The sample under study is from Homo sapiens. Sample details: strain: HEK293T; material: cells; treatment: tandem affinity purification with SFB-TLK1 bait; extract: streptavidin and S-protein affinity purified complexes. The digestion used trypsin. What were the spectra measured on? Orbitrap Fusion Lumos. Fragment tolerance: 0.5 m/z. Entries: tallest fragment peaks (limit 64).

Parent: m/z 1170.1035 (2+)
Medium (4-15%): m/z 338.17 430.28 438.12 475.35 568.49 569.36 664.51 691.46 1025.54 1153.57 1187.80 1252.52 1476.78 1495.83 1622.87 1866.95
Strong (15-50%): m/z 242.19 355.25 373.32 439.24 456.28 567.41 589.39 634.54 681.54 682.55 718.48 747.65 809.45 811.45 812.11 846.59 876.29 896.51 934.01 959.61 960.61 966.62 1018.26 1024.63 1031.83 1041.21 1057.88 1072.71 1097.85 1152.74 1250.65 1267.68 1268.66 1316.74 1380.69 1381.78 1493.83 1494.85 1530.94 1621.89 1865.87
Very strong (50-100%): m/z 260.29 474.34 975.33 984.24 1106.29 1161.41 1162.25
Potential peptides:
- KPFGHNQSQQDILQEN(+0.98)TILK, 0.99
PTMs: deamidation on N16
Theoretical neutral mass: 2338.1917 Da
Precursor mass error: +0.3 ppm
Explained intensity: 73%
Cleavages seen: 16 of 19
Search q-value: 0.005
Neutral mass: 2338.192 Da
Residues whose order the peaks leave open: F3-G4, T17-I18, L19-K20
Peak assignments: 1161.41 (p-H2O^2); 474.34 (y4); 260.29 (y2); 1106.29 (y19^2); 984.24 (y17^2 or b17^2); 373.32 (y3 or b3); 747.65 (b13^2); 1152.74 (b10); 1267.68 (b11); 1380.69 (b12); 634.54 (b11^2); 1268.66 (b11+i); 567.41 (b5); 1494.85 (b13+i); 1493.83 (b13); 589.39 (y5); 355.25 (b3-H2O); 681.54 (b6); 1381.78 (b12+i); 809.45 (b7); 846.59 (y7); 1057.88 (y18^2); 959.61 (y8); 1072.71 (y9); 718.48 (y6); 876.29 (b15^2); 242.19 (y2-H2O); 896.51 (b8); 1024.63 (b9); 1250.65 (b11-NH3); 811.45 (b14^2); 1530.94 (y13); 1621.89 (b14); 1865.87 (b16); 960.61 (y8+i); 1622.87 (b14+i); 1866.95 (b16+i); 1025.54 (b9+i); 430.28 (b4); 1153.57 (b10+i); 1476.78 (b13-NH3); 475.35 (y4+i); 1187.80 (y10); 664.51 (b6-NH3); 568.49 (b5+i)